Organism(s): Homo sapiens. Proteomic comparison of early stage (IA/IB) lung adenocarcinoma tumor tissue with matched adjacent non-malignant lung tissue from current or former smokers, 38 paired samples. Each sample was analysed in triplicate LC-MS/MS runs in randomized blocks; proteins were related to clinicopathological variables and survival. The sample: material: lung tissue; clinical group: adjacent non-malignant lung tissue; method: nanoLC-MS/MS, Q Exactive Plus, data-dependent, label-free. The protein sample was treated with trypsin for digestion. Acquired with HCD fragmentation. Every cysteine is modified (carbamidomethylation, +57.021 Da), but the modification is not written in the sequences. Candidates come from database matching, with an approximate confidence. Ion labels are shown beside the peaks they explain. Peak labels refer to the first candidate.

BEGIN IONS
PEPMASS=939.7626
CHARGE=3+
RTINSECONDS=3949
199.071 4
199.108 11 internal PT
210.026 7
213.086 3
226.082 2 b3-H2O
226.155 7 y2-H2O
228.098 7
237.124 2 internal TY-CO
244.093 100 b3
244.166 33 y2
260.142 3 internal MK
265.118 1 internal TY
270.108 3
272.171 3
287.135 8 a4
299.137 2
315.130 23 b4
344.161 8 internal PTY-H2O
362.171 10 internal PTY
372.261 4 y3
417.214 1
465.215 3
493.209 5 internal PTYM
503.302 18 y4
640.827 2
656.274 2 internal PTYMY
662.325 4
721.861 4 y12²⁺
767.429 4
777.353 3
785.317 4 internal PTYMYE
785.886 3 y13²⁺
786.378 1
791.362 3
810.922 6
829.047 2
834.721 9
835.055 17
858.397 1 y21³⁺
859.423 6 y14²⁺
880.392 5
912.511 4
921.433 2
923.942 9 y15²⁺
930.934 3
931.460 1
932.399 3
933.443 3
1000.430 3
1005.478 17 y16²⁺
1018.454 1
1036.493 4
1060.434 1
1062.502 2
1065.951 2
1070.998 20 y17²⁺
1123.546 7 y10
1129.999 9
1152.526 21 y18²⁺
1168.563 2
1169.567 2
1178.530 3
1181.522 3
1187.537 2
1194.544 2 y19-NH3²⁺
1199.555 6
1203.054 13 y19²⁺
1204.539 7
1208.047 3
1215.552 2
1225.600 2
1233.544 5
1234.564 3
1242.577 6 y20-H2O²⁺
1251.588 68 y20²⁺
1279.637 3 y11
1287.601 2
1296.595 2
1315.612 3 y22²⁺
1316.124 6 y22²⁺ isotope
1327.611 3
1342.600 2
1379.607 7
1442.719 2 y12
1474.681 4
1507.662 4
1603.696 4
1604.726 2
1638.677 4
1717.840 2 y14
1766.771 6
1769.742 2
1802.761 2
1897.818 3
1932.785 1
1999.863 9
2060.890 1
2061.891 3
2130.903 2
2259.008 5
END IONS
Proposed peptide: DAGAPTYMYEFQYRPSFSSDMKPK picked at isotope +1
Match confidence: 0.90
Elemental formula: C127H182N30O39S2
Calculated mass: 2815.2622 Da
Matched intensity: 64%
Source protein: Liver carboxylesterase 1 (CES1, P23141)
Observed mass: 2816.266 Da (M+1 peak)
Order not fixed by the main ion series: D1-A2, P15-D20, P23-K24